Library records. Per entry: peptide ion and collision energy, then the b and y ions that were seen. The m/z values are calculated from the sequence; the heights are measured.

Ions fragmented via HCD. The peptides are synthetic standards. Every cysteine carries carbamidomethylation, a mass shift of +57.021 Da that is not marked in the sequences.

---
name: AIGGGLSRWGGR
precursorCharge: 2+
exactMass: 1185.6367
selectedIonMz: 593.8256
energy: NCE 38
masses: [175.119, 185.128, 232.140, 242.150, 289.162, 356.193, 359.691, 416.233, 444.744, 469.277, 473.254, 475.241, 501.765, 558.307, 712.410, 718.374, 888.480, 945.501, 955.511, 1002.523, 1012.532]
heights: [100, 99, 8, 23, 37, 21, 8, 5, 13, 5, 17, 80, 71, 57, 25, 5, 4, 8, 7, 52, 32]
assignment: ["y1", "b2", "y2", "b3", "y3", "b5", "y6^2+", "y7^2+", "y8^2+", "b6", "y9^2+", "y4", "y10^2+", "y11^2+", "b8", "y6", "y8", "y9", "b10", "y10", "b11"]

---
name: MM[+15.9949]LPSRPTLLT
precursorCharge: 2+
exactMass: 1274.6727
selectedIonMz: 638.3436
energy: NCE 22
masses: [120.066, 233.150, 279.083, 392.167, 499.306, 522.272, 544.334, 572.823, 578.815, 732.353, 884.520, 930.454, 997.604, 1043.538, 1156.622]
heights: [14, 19, 39, 38, 6, 48, 5, 5, 100, 7, 65, 5, 37, 34, 16]
assignment: ["y1", "y2", "b2", "b3", "y9^2+", "b9^2+", "y5", "y10^2+", "b10^2+", "b6", "y8", "b8", "y9", "b9", "b10"]

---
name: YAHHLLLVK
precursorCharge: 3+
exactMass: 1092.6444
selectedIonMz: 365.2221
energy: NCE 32
masses: [147.113, 235.108, 246.181, 255.116, 311.658, 359.265, 361.750, 368.200, 372.167, 424.742, 430.279, 465.798, 472.349, 509.226, 585.433, 622.310, 722.492, 735.394, 848.478]
heights: [100, 7, 55, 1, 7, 25, 14, 8, 34, 1, 20, 7, 26, 24, 16, 22, 33, 17, 2]
assignment: ["y1", "b2", "y2", "b4^2+", "b5^2+", "y3", "y6^2+", "b6^2+", "b3", "b7^2+", "y7^2+", "y8^2+", "y4", "b4", "y5", "b5", "y6", "b6", "b7"]